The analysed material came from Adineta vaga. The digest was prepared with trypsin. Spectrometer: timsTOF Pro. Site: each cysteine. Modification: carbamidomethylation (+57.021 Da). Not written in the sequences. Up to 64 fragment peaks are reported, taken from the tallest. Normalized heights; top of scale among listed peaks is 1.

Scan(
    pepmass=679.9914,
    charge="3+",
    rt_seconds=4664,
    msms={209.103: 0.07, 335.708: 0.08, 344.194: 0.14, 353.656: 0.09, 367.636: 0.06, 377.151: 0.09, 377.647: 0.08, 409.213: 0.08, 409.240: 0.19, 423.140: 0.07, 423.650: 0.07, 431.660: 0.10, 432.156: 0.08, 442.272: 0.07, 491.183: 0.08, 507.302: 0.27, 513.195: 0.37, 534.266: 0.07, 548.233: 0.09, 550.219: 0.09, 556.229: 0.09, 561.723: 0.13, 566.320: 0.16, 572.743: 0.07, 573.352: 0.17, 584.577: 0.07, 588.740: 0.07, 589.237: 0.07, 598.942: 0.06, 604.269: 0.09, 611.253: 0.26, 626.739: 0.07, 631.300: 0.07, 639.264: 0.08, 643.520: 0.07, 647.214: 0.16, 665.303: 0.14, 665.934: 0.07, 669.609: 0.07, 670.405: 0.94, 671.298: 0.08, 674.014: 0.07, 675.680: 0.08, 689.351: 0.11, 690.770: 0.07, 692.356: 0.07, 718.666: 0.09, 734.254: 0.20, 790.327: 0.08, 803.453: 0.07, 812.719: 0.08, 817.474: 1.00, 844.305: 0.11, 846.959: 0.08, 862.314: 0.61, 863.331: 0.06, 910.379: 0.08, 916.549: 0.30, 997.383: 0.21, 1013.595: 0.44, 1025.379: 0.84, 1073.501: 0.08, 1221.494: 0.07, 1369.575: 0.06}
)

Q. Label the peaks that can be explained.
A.
- y5++, 335.708
- b6++, 367.636
- y6++, 409.240
- b7-NH3++, 423.140
- b7++, 431.660
- y8++, 507.302
- b8++, 513.195
- b9++, 561.723
- y4, 573.352
- b10++, 611.253
- b5, 647.214
- y5, 670.405
- b6, 734.254
- y6, 817.474
- b7-H2O, 844.305
- b7, 862.314
- y7, 916.549
- a8, 997.383
- y8, 1013.595
- b8, 1025.379
- b10, 1221.494

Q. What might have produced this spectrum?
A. SFHDCSQYPVFPWVLR 99%